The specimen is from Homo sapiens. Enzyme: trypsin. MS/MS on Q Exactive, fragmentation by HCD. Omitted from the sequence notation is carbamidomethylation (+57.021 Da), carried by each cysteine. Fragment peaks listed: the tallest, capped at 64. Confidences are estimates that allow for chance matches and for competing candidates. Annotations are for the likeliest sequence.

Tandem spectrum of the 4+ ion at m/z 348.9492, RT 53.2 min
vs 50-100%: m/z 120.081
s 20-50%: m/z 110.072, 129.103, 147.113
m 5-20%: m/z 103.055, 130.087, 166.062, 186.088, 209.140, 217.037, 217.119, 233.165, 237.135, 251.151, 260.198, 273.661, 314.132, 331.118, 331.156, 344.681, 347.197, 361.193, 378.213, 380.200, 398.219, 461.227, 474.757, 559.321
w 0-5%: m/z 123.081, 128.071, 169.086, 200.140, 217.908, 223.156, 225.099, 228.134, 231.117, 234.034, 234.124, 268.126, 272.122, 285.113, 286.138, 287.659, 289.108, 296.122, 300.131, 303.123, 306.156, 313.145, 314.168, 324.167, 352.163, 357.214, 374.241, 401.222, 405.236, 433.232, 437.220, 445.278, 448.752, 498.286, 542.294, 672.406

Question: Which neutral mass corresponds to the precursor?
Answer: Computed: 1391.768 Da. Method: (m/z − 1.00728) × 4.

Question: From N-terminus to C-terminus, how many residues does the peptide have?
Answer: Peptide length = 12 residues.

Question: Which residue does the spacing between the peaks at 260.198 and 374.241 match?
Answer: Subtraction gives 114.043, which matches the residue mass of asparagine (N) (114.043).

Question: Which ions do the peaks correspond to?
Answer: 147.113 is y1 +K; 260.198 is y2 +I; 374.241 is y3 +N; 445.278 is y4 +A; 559.321 is y5 +N; 672.406 is y6 +L; 405.236 is y7++ +H; 448.752 is y8++ +S; 498.286 is y9++ +V; 378.213 is y10+++ +H; 398.219 is b3 +FIH; 361.193 is b6++ +VSH; 474.757 is b8++ +LN; 129.103 is y1-H2O; 130.087 is y1-NH3; 357.214 is y3-NH3; 542.294 is y5-NH3; 233.165 is a2; 186.088 is int. NA; 200.140 is int. LN-CO; 209.140 is int. HV-CO; 223.156 is int. IH-CO; 225.099 is int. SH; 228.134 is int. LN; 237.135 is int. HV; 251.151 is int. IH; 300.131 is int. NAN; 306.156 is int. HVS-H2O; 324.167 is int. HVS; 461.227 is int. HVSH; 110.072 is immonium H; 120.081 is immonium F

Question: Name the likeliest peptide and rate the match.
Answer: {"FIHVSHLNANIK": "almost certain, 99%"}

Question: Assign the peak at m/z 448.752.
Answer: The ion y8++ gives the peak at m/z 448.752; it corresponds to the last 8 residues (SHLNANIK), charge 2+.